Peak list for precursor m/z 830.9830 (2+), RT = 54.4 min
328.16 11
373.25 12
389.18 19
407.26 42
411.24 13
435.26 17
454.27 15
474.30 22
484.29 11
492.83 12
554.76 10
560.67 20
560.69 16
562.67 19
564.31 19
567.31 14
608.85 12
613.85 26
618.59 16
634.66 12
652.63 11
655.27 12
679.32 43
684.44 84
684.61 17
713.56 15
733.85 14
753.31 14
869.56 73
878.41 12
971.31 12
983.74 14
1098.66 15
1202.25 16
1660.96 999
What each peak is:
| m/z | ion |
|---|---|
| 373.25 | y3 +VVR |
| 474.30 | y4 +T |
| 684.44 | y6 +PL |
| 869.56 | y8 +GK |
| 613.85 | y11++ +EDL |
| 435.26 | b4 |
| 564.31 | b5 +E |
| 679.32 | b6 +D |
| 407.26 | a4 |
| 1660.96 | precursor |
Top candidate: [-17.0265]-QPLIEDLGKPLTVVR
Est. probability: 99%
Not ruled out: none close
Mods: cyclisation to pyroglutamate on the N-terminus | Formula: C76H129N19O22 | Calculated monoisotopic mass: 1659.9560 Da | Mass error: -2.7 ppm | Matched intensity: 79% | Bonds covered: 7 of 14 | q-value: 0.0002 | Protein: Lysine--tRNA ligase (lysS, B8GXH3) | Taxon: Caulobacter vibrioides | Order not shown by the fragments: Q1-I4, G8-K9, P10-L11, V13-R15

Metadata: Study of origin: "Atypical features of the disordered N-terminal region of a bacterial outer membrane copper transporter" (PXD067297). The biological material was derived from Caulobacter vibrioides NA1000. Experimental condition: strain: NA1000; medium: PYE. Proteins were subjected to digestion with trypsin. Instrument | timsTOF Pro.